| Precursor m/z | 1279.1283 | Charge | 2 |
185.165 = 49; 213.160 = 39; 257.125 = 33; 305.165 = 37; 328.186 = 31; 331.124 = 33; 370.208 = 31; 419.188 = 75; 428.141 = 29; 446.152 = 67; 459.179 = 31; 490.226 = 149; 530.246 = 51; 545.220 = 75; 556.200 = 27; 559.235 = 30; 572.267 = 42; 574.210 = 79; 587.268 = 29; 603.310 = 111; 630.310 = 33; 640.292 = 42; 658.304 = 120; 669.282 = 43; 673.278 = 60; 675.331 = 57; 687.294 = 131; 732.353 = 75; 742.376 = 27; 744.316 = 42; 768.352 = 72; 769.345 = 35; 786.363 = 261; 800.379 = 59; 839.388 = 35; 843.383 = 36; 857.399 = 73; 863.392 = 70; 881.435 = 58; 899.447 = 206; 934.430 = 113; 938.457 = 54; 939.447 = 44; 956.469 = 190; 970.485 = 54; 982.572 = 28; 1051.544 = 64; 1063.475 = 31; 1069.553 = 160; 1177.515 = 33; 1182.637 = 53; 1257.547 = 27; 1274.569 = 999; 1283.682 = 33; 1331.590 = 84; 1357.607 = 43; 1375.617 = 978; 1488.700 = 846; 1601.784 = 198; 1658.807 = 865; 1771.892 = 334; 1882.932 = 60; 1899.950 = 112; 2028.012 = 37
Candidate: VIDSDGAQLGIITPNEAMEIADER
Probability correct: 99%
Mods: none
Monoisotopic mass: 2556.2377 Da
Mass error: +1.7 ppm
Share of listed intensity explained: 85%
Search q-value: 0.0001
Neutral mass: 2556.242 Da
Stretches of unproven order: V1-I2, S4-D5, D22-R24
Explained peaks: y3 = 419.19, y4 = 490.23, y5 = 603.31, y6 = 732.35, y7 = 863.39, y8 = 934.43, y9 = 1063.48, y10 = 1177.52, y11 = 1274.57, y12 = 1375.62, y13 = 1488.70, y14 = 1601.78, y15 = 1658.81, y16 = 1771.89, y17 = 1899.95, y19 = 2028.01, b2 = 213.16, b3 = 328.19, b5 = 530.25, b6 = 587.27, b7 = 658.30, b8 = 786.36, b9 = 899.45, b10 = 956.47, b11 = 1069.55, b12 = 1182.64, b13 = 1283.68, y11-NH3 = 1257.55, y12-H2O = 1357.61, y17-NH3 = 1882.93, b7-H2O = 640.29, b8-H2O = 768.35, b9-H2O = 881.44, b10-H2O = 938.46, b10-NH3 = 939.45, b11-H2O = 1051.54, a2 = 185.17, a7 = 630.31, int GAQ = 257.13, int SDGA = 331.12, int GAQL = 370.21

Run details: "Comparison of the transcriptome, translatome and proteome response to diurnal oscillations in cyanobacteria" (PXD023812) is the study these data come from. Origin (species): Synechocystis sp. PCC 6803 substr. GT-I. The enzyme used for digestion was trypsin. Instrument: Q Exactive HF, HCD.